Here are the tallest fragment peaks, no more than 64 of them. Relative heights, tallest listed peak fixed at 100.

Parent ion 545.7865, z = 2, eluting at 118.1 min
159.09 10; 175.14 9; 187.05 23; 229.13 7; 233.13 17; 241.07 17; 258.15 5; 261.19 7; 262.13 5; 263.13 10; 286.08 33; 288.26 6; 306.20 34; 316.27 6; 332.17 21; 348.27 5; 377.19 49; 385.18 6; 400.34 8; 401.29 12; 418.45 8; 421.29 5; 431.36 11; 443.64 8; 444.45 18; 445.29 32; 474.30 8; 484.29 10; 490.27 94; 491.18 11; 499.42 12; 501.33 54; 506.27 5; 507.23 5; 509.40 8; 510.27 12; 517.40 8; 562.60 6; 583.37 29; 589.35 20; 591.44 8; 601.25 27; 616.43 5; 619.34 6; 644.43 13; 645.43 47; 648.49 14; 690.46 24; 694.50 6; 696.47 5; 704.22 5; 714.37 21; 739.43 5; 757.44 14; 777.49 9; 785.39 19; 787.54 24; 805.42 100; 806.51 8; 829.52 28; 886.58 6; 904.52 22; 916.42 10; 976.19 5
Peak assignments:
* 175.14 = y1 +R
* 306.20 = y2 +M
* 377.19 = y3 +A
* 490.27 = y4 +I
* 589.35 = y5 +V
* 690.46 = y6 +T
* 805.42 = y7 +D
* 904.52 = y8 +V
* 187.05 = b2 +DA
* 286.08 = b3 +V
* 401.29 = b4 +D
* 601.25 = b6 +TV
* 714.37 = b7 +I
* 785.39 = b8 +A
* 916.42 = b9 +M
* 288.26 = y2-H2O
* 886.58 = y8-H2O
* 484.29 = b5-H2O
* 583.37 = b6-H2O
* 696.47 = b7-H2O
* 159.09 = a2
* 258.15 = a3
* 757.44 = a8
* 491.18 = y4 M+1
* 806.51 = y7 M+1
Best candidate: DAVDTVIAMR (prob. 99%)
Modifications: none | Formula: C45H79N13O16S | Calculated monoisotopic mass: 1089.5488 Da | Precursor error: +8.8 ppm | Share of listed intensity explained: 55% | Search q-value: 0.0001 | From protein: Cytochrome c oxidase VII, putative (CGC20_26685, A0A3Q8IDG0) | Measured neutral mass: 1089.558 Da | Residues the ladder does not order: D1-A2

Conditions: This sample is of Leishmania donovani origin. Experimental condition: strain: HU3; material: promastigote cells; time: mid-logarithmic growth phase; medium: RPMI with 10% fetal bovine serum and hemin. Protease for the digest: trypsin. The peptides were measured on LTQ Orbitrap Velos. Fragment masses are of low resolution, good to about 0.5 m/z.